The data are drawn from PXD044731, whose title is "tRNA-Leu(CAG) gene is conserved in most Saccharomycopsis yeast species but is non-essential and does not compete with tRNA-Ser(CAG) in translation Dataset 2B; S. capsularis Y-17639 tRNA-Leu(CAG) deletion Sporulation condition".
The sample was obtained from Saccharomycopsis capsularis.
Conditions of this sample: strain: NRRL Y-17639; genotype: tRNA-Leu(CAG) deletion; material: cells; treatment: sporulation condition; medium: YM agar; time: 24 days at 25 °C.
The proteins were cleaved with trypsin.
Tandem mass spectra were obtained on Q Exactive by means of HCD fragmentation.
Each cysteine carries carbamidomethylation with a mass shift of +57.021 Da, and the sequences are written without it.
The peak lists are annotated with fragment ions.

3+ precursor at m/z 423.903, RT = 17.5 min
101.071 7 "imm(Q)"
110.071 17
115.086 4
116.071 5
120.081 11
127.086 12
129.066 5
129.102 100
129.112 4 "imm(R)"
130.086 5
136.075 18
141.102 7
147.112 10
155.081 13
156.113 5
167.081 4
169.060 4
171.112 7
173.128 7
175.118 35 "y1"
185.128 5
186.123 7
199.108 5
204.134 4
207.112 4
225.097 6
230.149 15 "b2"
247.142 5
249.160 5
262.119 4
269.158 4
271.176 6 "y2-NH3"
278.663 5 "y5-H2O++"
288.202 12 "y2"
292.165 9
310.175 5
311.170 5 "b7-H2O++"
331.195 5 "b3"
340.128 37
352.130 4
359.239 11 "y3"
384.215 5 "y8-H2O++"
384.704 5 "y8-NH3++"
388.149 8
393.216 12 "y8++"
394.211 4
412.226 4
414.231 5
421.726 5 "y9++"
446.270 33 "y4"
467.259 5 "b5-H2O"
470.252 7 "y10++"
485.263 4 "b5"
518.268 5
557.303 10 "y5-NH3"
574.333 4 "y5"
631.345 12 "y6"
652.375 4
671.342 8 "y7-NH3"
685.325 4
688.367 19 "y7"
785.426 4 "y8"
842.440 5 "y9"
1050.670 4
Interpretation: TKTPGPGGQSALR
P(correct): 0.99
PTMs: none
Calculated mass: 1268.6837 Da
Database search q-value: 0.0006
Measured neutral mass: 1268.687 Da